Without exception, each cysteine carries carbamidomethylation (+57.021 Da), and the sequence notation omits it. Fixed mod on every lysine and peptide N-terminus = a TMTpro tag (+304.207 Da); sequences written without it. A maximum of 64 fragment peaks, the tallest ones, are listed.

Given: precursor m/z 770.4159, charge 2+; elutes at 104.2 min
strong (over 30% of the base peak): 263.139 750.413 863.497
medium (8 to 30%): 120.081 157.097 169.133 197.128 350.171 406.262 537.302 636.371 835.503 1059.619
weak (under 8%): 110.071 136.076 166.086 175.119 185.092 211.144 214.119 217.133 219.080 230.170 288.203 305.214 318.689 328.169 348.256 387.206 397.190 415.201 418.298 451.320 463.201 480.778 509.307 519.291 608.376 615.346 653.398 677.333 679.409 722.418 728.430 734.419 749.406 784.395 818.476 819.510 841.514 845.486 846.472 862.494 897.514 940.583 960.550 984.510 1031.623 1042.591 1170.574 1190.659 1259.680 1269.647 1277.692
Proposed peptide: TMVNLPVMSPF
Confidence: 0.99
PTMs: only the fixed ones | Formula: C64[13C]7H115N13[15N]2O18S2 | Error: +0.7 ppm | Matched intensity: 88% | Backbone bonds with an ion: 10 of 10 | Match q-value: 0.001 | Source protein: Inositol-trisphosphate 3-kinase A (Itpka, P17105) | Residues: 170-180 | Precursor neutral mass: 1538.817 Da | Cleavage: one end was not made by the enzyme | Order taken from the database: none
Ions assigned: imm. F = 120.08, internal-SP-CO = 157.10, y1 = 166.09, internal-PV-CO = 169.13, internal-SP = 185.09, internal-PV = 197.13, internal-LP = 211.14, internal-VN = 214.12, internal-MS = 219.08, y2 = 263.14, whole tag = 305.21, internal-PVM = 328.17, y3 = 350.17, b1 = 406.26, internal-PVMS = 415.20, y4-H2O = 463.20, a2 = 509.31, b2-H2O = 519.29, b2 = 537.30, a3 = 608.38, b3 = 636.37, y6 = 677.33, a4 = 722.42, b4 = 750.41, a5 = 835.50, b5-H2O = 845.49, b5-NH3 = 846.47, b5 = 863.50, b6 = 960.55, a7 = 1031.62, b7-NH3 = 1042.59, b7 = 1059.62, b8 = 1190.66, b9-H2O = 1259.68, b9 = 1277.69

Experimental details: This sample is of Rattus norvegicus origin. Recorded for this sample: material: hippocampus; time: aged (70 weeks old at start); tmt mix: ethanol gavage and water gavage rats; fraction: 16. Digestion: trypsin. Instrument: Q Exactive HF.